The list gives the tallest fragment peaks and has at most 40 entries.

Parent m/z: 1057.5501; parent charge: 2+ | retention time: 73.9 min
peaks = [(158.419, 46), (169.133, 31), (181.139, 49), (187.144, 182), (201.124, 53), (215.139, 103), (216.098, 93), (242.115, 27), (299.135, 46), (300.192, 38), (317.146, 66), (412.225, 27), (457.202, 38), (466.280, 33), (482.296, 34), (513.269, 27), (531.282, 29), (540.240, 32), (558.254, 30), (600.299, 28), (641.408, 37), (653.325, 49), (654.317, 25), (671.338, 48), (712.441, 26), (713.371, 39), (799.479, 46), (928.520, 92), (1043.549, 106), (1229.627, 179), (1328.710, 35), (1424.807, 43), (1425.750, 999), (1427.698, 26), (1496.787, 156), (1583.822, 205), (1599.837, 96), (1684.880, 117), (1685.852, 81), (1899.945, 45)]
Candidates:
1) TISQTSAPVWDESASFLIR(+6) (prob. 0.99)
Modified residues: a heavy SILAC label on R19
Calculated monoisotopic mass: 2113.0787 Da
Matched intensity: 81%
Bonds covered: 12 of 18
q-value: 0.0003
Protein match: Extended synaptotagmin-1 (ESYT1, Q9BSJ8)
Precursor neutral mass: 2113.086 Da
Assignments: 1425.750 y12+ | 1583.822 y14+ | 187.144 a2+ | 1229.627 y10+ | 1496.787 y13+ | 1684.880 y15+ | 1043.549 y9+ | 215.139 b2+ | 216.098 int SQ | 928.520 y8+ | 317.146 int SQT | 201.124 int IS | 181.139 y1+ | 671.338 b7-H2O+ | 299.135 int SQT-H2O | 799.479 y7+ | 1899.945 y17+ | 713.371 y12++ | 641.408 y5+ | 531.282 b5+ | 600.299 b6-H2O+ | 513.269 b5-H2O+ | 412.225 b4-H2O+ | 712.441 y6+

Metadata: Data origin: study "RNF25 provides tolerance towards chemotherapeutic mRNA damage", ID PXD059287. This one is from Homo sapiens. Recorded for this sample: strain: HAP1; material: cells; dose: 5 µM; time: 4 hours; extract: diGly (ubiquitin remnant) peptide enrichment. Proteins were proteolysed with trypsin. Mass spectrometer: Q Exactive Plus. Fragmentation method: HCD.